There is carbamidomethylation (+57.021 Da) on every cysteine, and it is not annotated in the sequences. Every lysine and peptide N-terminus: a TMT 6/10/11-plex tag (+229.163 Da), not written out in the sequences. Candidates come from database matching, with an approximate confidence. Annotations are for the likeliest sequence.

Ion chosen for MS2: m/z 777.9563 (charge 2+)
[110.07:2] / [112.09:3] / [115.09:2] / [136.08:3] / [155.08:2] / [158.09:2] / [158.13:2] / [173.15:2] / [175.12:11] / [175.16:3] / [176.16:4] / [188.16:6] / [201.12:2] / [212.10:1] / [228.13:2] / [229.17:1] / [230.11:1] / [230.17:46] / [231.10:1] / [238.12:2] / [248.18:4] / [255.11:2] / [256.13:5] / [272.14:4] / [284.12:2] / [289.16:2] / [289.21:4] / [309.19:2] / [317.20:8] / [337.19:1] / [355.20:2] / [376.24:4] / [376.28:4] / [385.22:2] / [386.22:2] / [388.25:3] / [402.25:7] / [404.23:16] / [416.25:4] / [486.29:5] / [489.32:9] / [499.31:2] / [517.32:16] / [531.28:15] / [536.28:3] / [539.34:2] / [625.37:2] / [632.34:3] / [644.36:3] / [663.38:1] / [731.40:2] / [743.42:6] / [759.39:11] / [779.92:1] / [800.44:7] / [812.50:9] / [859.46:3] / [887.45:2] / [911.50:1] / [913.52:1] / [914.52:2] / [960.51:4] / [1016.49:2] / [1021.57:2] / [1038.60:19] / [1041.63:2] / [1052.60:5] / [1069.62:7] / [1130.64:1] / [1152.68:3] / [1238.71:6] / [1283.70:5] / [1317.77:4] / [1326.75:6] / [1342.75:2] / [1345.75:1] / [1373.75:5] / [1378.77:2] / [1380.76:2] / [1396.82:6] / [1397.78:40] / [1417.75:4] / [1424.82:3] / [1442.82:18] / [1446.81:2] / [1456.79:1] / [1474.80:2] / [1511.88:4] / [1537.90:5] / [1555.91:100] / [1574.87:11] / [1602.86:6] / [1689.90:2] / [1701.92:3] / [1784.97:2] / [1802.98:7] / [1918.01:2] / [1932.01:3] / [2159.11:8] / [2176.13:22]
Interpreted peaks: 486.29 is y5 | 812.50 is y8 | 1038.60 is y10 | 1238.71 is y12 | 317.20 is b1 | 404.23 is b2 | 517.32 is b3 | 743.42 is b5 | 800.44 is b6 | 913.52 is b7 | 1069.62 is b8 | 625.37 is y6-17 | 1021.57 is y10-17 | 386.22 is b2-18 | 499.31 is b3-18 | 1052.60 is b8-17 | 289.21 is a1 | 376.24 is a2 | 489.32 is a3 | 1041.63 is a8 | 238.12 is internal PGT-18 | 256.13 is internal PGT | 284.12 is internal PEG | 355.20 is internal PGTV | 112.09 is immonium R-17 | 230.17 is tag ion
Call: SSLPEGIRPGTVL, probability 99%
Mods: only the fixed ones; Elemental formula: C66[13C]4H120N17[15N]O21; Monoisotopic mass: 1553.8980 Da; Error: +0.0 ppm; Share of listed intensity explained: 32%; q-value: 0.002; Measured neutral mass: 1553.898 Da; Order taken from the database: P4-E5, P9-L13

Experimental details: Sample organism: Homo sapiens. The sample: material: esophageal biopsy; multiplexed: Barrett's esophagus, paired adjacent normal and non-Barrett's control biopsies. Proteolytic enzyme: trypsin. Analysis was carried out on Q Exactive HF-X. Fragment m/z values are singly charged equivalents where a charge could be assigned, and as recorded otherwise.